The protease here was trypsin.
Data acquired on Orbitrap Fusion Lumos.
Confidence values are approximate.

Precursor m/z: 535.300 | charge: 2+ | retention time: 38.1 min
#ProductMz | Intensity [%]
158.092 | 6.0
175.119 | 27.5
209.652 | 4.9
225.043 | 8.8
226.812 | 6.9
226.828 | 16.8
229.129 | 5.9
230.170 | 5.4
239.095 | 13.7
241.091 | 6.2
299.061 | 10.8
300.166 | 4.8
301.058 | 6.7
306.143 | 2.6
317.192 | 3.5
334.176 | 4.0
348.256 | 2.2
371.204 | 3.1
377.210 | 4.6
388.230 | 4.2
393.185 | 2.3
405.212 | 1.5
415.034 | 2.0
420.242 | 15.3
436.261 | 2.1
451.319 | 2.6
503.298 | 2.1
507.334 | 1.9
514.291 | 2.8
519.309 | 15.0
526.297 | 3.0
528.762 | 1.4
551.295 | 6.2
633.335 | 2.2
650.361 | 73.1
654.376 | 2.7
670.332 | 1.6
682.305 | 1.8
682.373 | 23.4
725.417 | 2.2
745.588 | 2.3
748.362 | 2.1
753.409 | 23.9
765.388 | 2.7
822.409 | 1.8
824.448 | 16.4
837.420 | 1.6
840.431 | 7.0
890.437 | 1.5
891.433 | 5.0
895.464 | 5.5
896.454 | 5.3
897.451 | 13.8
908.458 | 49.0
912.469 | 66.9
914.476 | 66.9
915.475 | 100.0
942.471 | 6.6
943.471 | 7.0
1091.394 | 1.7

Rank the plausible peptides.
[TMTpro]-DVYAAAR (0.99)

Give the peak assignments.
158.092,y1-NH3+
175.119,y1+
229.129,y2-NH3+
300.166,y3-NH3+
306.143,internal YAA
317.192,y3+
334.176,internal VYA
371.204,y4-NH3+
388.230,y4+
405.212,internal VYAA
420.242,b1+
519.309,b2+
526.297,p-H2O++
551.295,y5+
633.335,y6-NH3+
650.361,y6+
654.376,a3+
682.373,b3+
725.417,a4+
753.409,b4+
824.448,b5+